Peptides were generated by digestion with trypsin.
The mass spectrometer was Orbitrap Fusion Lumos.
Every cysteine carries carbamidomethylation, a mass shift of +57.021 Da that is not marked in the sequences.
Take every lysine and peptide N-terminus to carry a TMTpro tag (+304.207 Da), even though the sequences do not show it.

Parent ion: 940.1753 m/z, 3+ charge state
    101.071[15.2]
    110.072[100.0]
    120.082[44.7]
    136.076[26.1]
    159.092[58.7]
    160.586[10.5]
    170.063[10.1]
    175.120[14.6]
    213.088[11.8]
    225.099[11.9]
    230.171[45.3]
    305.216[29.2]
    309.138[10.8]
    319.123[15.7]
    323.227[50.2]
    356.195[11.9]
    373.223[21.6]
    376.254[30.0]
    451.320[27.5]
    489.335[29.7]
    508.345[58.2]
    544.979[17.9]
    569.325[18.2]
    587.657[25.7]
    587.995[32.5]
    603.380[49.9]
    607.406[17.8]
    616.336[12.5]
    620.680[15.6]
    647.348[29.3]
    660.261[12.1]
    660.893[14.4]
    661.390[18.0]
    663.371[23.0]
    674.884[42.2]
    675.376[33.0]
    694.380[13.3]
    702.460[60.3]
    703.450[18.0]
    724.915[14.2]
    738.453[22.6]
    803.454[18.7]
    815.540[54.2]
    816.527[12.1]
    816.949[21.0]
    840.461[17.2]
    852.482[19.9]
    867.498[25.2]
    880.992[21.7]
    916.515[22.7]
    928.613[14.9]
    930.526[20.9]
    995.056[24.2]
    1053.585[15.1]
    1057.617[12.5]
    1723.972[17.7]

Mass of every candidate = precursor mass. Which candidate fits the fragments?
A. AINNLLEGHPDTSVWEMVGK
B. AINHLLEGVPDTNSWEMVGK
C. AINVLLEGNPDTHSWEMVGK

Selected: C, AINVLLEGNPDTHSWEMVGK. Counting the matched b and y ions gives 9 for A, 9 for B and 12 for C.

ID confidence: confident
Labelled peaks: imm. H (110.07), imm. W (159.09), whole tag (305.22), b1 (376.25), y1 (451.32), b2 (489.34), y2 (508.35), b3 (603.38), y3 (607.41), b4 (702.46), y4 (738.45), b5 (815.54), y5 (867.50), b6 (928.61), y6 (1053.59)